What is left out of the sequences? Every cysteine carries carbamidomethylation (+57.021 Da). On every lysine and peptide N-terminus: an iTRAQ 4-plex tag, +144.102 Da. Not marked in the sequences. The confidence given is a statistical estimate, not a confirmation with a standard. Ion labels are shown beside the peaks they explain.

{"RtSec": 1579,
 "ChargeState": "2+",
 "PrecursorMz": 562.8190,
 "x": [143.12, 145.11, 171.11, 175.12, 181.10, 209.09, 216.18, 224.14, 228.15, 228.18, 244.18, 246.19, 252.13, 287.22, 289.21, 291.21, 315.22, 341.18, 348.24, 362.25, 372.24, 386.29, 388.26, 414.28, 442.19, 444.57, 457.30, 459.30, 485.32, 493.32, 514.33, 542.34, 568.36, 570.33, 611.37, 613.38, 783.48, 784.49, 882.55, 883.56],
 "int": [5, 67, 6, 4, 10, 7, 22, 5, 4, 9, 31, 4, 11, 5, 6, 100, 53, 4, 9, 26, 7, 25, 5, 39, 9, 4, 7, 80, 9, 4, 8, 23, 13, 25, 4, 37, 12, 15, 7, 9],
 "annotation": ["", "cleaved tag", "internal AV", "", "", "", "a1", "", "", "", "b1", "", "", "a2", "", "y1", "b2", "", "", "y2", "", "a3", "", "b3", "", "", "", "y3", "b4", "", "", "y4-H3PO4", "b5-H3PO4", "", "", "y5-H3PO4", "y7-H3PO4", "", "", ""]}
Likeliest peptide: VAVAT(+79.97)PAK
How sure: 99%
Modifications: phosphorylation on T5
Chemical formula: C42[13C]6H86N11[15N]2O15P
Calculated monoisotopic mass: 1123.6246 Da
Mass error: -1.0 ppm
Matched intensity: 75%
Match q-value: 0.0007

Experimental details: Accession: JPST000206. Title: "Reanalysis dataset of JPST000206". The material is from Homo sapiens. Experimental condition: strain: HCT116; material: cells; extract: IMAC phosphopeptide enrichment; itraq mix: metastatic clone (116, 117) and non-metastatic parent clone (114, 115). Proteins were proteolysed with trypsin. Data were collected on LTQ Orbitrap Velos.